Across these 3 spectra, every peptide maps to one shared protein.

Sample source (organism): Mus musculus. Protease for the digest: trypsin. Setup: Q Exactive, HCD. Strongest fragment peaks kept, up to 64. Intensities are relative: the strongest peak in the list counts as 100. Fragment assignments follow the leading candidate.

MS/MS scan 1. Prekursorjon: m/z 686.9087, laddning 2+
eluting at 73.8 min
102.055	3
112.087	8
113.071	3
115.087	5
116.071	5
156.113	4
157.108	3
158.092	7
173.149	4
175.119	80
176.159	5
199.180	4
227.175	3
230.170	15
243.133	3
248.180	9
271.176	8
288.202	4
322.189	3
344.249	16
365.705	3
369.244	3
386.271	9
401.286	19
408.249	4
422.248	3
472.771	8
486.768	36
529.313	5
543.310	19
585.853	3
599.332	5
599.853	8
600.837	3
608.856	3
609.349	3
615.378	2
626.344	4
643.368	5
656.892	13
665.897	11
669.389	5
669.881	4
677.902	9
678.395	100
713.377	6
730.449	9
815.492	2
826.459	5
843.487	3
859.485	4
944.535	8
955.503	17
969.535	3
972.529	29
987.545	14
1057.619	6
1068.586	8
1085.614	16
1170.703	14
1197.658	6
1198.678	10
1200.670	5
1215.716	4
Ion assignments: [(678.395, "prec-NH3(2+)"), (175.119, "y1"), (486.768, "b6(2+)"), (972.529, "b6"), (401.286, "y3"), (543.310, "b7(2+)"), (955.503, "b6-NH3"), (1085.614, "b7"), (230.170, "cleaved tag"), (987.545, "y8"), (677.902, "prec-H2O(2+)"), (386.271, "b1"), (730.449, "y6"), (1068.586, "b7-NH3"), (271.176, "y2-NH3"), (944.535, "a6"), (599.853, "b8(2+)"), (112.087, "immonium R-NH3"), (158.092, "y1-NH3"), (1057.619, "a7"), (713.377, "b4-NH3"), (826.459, "b5-NH3"), (643.368, "b3"), (199.180, "int(LI-CO)"), (859.485, "y7"), (288.202, "y2"), (626.344, "b3-NH3"), (422.248, "b5(2+)"), (102.055, "immonium E"), (969.535, "y8-H2O"), (843.487, "b5"), (227.175, "int(LI)"), (243.133, "int(LE)"), (365.705, "b4(2+)"), (157.108, "y1-H2O"), (815.492, "a5"), (615.378, "a3")]
Best match: (+229.16)-RQESLELIR
Match probability: 99%
Alternatives: none

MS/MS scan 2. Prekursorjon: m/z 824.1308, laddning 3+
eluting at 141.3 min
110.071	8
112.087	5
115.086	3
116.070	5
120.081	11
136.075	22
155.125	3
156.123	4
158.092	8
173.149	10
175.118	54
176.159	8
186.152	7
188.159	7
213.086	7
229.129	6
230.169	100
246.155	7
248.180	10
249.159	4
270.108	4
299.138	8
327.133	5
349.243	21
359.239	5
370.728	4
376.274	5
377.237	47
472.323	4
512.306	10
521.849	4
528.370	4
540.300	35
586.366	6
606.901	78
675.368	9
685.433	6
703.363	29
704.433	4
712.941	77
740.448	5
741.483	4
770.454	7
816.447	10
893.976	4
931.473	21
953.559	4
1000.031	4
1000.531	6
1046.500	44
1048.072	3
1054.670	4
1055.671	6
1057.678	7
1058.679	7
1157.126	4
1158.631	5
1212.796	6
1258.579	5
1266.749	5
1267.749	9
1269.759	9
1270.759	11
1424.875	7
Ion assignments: [(230.169, "cleaved tag"), (606.901, "y9(2+)"), (712.941, "y11(2+)"), (175.118, "y1"), (377.237, "b1"), (1046.500, "b6"), (540.300, "b2"), (703.363, "b3"), (136.075, "immonium Y"), (931.473, "b5"), (349.243, "a1"), (120.081, "immonium F"), (512.306, "a2"), (816.447, "b4"), (675.368, "a3"), (158.092, "y1-NH3"), (299.138, "int(YY-CO)"), (246.155, "y2"), (1424.875, "y11"), (213.086, "int(DP)"), (770.454, "y12(2+)"), (229.129, "y2-NH3"), (685.433, "y6"), (1000.531, "b13(2+)+i"), (1212.796, "y9"), (586.366, "y5"), (1258.579, "b8"), (359.239, "y3"), (327.133, "int(YY)"), (112.087, "immonium R-NH3"), (740.448, "int(PDGLK(+229.16))"), (1000.031, "b13(2+)"), (270.108, "int(PDG)"), (521.849, "y7(2+)"), (704.433, "y11-NH3(2+)"), (472.323, "y4"), (528.370, "int(GLK(+229.16))")]
Best match: (+229.16)-FYYIDDPDGLK(+229.16)VNIIAR
Match probability: 99%
Alternatives: none

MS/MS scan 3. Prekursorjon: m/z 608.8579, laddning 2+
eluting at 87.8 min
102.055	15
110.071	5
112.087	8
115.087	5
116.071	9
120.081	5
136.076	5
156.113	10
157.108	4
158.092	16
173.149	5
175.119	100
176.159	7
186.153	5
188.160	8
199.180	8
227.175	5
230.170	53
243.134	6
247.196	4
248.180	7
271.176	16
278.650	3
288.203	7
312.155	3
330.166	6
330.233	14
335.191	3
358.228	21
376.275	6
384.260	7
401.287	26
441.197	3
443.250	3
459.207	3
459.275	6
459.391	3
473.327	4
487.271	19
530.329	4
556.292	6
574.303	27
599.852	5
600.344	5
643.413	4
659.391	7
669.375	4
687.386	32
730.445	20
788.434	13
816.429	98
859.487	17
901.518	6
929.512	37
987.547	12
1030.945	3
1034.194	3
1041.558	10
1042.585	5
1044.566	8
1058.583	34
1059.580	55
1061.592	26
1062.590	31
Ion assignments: [(175.119, "y1"), (816.429, "b5"), (230.170, "cleaved tag"), (929.512, "b6"), (687.386, "b4"), (574.303, "b3"), (401.287, "y3"), (358.228, "b1"), (730.445, "y6"), (487.271, "b2"), (859.487, "y7"), (158.092, "y1-NH3"), (271.176, "y2-NH3"), (102.055, "immonium E"), (330.233, "a1"), (788.434, "a5"), (112.087, "immonium R-NH3"), (199.180, "int(LI-CO)"), (659.391, "a4"), (288.203, "y2"), (384.260, "y3-NH3"), (330.166, "int(ESL)"), (243.134, "int(LE)"), (459.275, "a2"), (901.518, "a6"), (556.292, "b3-H2O"), (599.852, "prec-H2O(2+)"), (227.175, "int(LI)"), (600.344, "prec-NH3(2+)"), (669.375, "b4-H2O"), (643.413, "y5"), (157.108, "y1-H2O"), (530.329, "y4"), (459.207, "int(ESLE)"), (443.250, "int(SLEL)"), (312.155, "int(ESL-H2O)")]
Best match: (+229.16)-QESLELIR
Match probability: 99%
Alternatives: none

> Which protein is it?
Complement C3 (C3, Q2UVX4, Bos taurus).